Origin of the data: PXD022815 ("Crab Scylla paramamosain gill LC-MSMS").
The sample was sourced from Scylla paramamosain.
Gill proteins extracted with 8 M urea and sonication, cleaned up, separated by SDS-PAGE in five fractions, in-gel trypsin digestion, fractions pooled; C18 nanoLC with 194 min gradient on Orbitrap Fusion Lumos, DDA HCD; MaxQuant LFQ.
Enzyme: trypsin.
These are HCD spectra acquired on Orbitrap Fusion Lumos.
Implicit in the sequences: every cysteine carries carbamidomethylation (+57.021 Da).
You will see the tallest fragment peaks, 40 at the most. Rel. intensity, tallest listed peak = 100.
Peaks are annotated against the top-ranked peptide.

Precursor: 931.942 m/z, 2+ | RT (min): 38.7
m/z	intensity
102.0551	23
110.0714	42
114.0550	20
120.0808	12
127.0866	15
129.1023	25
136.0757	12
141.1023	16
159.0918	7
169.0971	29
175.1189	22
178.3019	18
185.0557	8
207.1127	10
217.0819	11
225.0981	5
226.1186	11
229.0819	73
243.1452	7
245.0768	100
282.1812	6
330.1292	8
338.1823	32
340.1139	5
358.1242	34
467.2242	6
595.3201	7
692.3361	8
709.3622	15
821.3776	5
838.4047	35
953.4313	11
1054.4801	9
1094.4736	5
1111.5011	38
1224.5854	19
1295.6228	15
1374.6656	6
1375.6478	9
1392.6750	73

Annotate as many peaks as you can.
{"175.1189": "y1 +R", "338.1823": "y2 +Y", "467.2242": "y3 +E", "595.3201": "y4 +K", "709.3622": "y5 +N", "838.4047": "y6 +E", "953.4313": "y7 +D", "1054.4801": "y8 +T", "1111.5011": "y9 +G", "1224.5854": "y10 +L", "1295.6228": "y11 +A", "1392.6750": "y12 +P", "114.0550": "b1 +[Acetyl]-A", "229.0819": "b2 +D", "358.1242": "b3 +E", "692.3361": "y5-NH3", "821.3776": "y6-NH3", "1094.4736": "y9-NH3", "1374.6656": "y12-H2O", "1375.6478": "y12-NH3", "340.1139": "b3-H2O", "330.1292": "a3", "141.1023": "int PA-CO", "169.0971": "int PA", "217.0819": "int TD", "243.1452": "int NK", "245.0768": "int DE", "282.1812": "int IPA", "102.0551": "Imm-E", "136.0757": "Imm-Y"}

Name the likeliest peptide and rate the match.
[Acetyl]-ADEIPALGTDENKEYR
Estimated confidence: confident

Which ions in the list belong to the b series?
b1, b2 and b3.

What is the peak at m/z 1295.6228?
m/z 1295.6228 is due to y11, that is, the last 11 residues (ALGTDENKEYR), charge 1+.

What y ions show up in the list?
y1, y2, y3, y4, y5, y6, y7, y8, y9, y10, y11 and y12.